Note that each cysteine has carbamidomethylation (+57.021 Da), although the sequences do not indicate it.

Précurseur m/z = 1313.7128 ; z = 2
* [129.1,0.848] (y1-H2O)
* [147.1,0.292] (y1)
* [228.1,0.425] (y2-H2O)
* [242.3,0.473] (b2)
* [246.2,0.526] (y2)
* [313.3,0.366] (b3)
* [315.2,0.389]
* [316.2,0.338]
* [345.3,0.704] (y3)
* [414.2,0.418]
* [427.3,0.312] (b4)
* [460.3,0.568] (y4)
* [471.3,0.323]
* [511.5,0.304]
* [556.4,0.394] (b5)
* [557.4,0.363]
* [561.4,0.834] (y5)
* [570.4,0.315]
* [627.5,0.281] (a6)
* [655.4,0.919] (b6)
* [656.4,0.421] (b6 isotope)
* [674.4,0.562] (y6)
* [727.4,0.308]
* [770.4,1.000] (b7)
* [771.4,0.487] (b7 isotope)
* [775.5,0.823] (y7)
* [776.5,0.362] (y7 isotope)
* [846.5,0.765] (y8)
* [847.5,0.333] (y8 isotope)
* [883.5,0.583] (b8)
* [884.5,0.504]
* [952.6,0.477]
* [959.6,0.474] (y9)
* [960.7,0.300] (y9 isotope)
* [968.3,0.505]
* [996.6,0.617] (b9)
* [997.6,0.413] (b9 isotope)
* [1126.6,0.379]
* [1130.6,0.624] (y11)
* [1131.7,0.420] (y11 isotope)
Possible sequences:
* LKANEVDLLEEELGNLATLTDVVK 99%
Modifications: none | Molecular formula: C115H196N28O41 | Calculated mass: 2625.4113 Da | Precursor error: -0.1 ppm | Share of listed intensity explained: 77% | Bonds covered: 18 of 23 | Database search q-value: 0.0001 | Order not fixed by the main ion series: L1-K2, E10-L13, G14-N15

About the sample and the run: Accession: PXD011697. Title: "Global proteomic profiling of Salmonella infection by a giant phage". Source species: Salmonella phage SPN3US. The sample: material: cells; medium: M9CA medium with glucose. The digestion used trypsin. Tandem mass spectra were obtained on Orbitrap Fusion Lumos. Fragment masses are of low resolution, good to about 0.5 m/z.